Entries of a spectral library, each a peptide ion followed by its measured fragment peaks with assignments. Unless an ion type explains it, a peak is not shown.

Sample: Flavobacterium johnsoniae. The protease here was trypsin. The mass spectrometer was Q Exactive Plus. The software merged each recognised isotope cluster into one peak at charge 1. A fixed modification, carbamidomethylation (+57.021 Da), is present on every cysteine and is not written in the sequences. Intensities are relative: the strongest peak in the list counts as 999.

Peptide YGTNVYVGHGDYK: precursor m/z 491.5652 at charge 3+
110.0715 Th, 57 "imm(H)"
129.1022 Th, 154 "y1-H2O"
130.0863 Th, 57 "y1-NH3"
136.0755 Th, 999 "imm(Y)"
147.1129 Th, 113 "y1"
193.0969 Th, 43 "a2"
195.0875 Th, 29 "int GH"
216.0980 Th, 76 "int TN"
221.0916 Th, 71 "b2"
255.1078 Th, 44 "int GTN-H2O"
273.1184 Th, 46 "int GTN"
310.1139 Th, 29 "int HGD"
310.1754 Th, 224 "y2"
367.1359 Th, 51 "int GHGD"
372.1863 Th, 29 "int GTNV"
482.2220 Th, 84 "y4"
619.2838 Th, 56 "y5"
676.3041 Th, 241 "y6"
775.3715 Th, 139 "y7"
938.4376 Th, 275 "y8"
1037.4950 Th, 47 "y9"
Confidence: 99%

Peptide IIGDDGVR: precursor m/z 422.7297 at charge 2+
72.0816 Th, 58 "imm(V)"
86.0970 Th, 999 "imm(L/I)"
175.1191 Th, 51 "y1"
199.1806 Th, 411 "a2"
227.1759 Th, 63 "b2"
331.2086 Th, 204 "y3"
446.2348 Th, 115 "y4"
561.2595 Th, 14 "y5"
618.2845 Th, 613 "y6"
731.3699 Th, 180 "y7"
Confidence: 99%

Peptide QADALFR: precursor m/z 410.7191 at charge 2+
84.0447 Th, 206 "imm(Q-NH3)"
86.0967 Th, 668 "imm(L/I)"
88.0394 Th, 130 "imm(D)"
101.0709 Th, 198 "a1"
120.0807 Th, 999 "imm(F)"
175.1179 Th, 303 "y1"
183.0757 Th, 129 "b2-NH3"
298.1030 Th, 173 "b3-NH3"
322.1859 Th, 451 "y2"
435.2693 Th, 363 "y3"
506.3076 Th, 301 "y4"
621.3317 Th, 592 "y5"
Confidence: 99%

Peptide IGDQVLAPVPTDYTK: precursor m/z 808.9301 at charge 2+
129.1022 Th, 51 "y1-H2O"
136.0762 Th, 112 "imm(Y)"
147.1129 Th, 44 "y1"
228.1344 Th, 43 "int QV"
244.0927 Th, 91 "int DQ"
286.1400 Th, 82 "b3"
301.1139 Th, 177 "int GDQ"
314.1350 Th, 52 "int PTD"
400.1839 Th, 218 "int GDQV"
411.2265 Th, 72 "y3"
414.1995 Th, 167 "b4"
477.2004 Th, 42 "int PTDY"
485.2696 Th, 66 "a5"
496.2392 Th, 45 "b5-NH3"
513.2683 Th, 133 "b5"
626.3473 Th, 42 "b6"
706.3438 Th, 55 "y6-H2O"
724.3524 Th, 979 "y6"
920.4719 Th, 999 "y8"
991.5125 Th, 451 "y9"
1104.5970 Th, 527 "y10"
1203.6786 Th, 62 "y11"
Confidence: 99%

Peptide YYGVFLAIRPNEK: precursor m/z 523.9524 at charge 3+
120.0806 Th, 537 "imm(F)"
129.1021 Th, 208 "y1-H2O"
130.0850 Th, 72 "y1-NH3"
136.0753 Th, 999 "imm(Y)"
147.1123 Th, 83 "y1"
299.1381 Th, 219 "a2"
304.1645 Th, 109 "int GVF"
487.2462 Th, 73 "y4"
756.4297 Th, 70 "y6"
827.4756 Th, 237 "y7"
940.5599 Th, 109 "y8"
1087.6183 Th, 334 "y9"
1243.7159 Th, 171 "y11"
Confidence: 99%

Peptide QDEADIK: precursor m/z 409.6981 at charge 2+
84.0451 Th, 342 "imm(E-H2O)"
84.0814 Th, 154 "imm(K-NH3)"
86.0970 Th, 288 "imm(L/I)"
88.0398 Th, 49 "imm(D)"
101.0713 Th, 154 "a1"
102.0554 Th, 278 "imm(E)"
129.1024 Th, 445 "y1-H2O"
130.0864 Th, 251 "y1-NH3"
147.1129 Th, 751 "y1"
226.0822 Th, 98 "b2-H2O"
227.0663 Th, 245 "b2-NH3"
242.1864 Th, 93 "y2-H2O"
244.0925 Th, 35 "b2"
245.0767 Th, 51 "int DE"
260.1970 Th, 999 "y2"
298.1039 Th, 69 "int DEA-H2O"
316.1150 Th, 58 "int DEA"
355.1249 Th, 44 "b3-H2O"
356.1084 Th, 134 "b3-NH3"
375.2244 Th, 191 "y3"
426.1620 Th, 112 "b4-H2O"
446.2615 Th, 246 "y4"
541.1878 Th, 674 "b5-H2O"
557.2933 Th, 135 "y5-H2O"
575.3029 Th, 159 "y5"
690.3273 Th, 41 "y6"
Confidence: 99%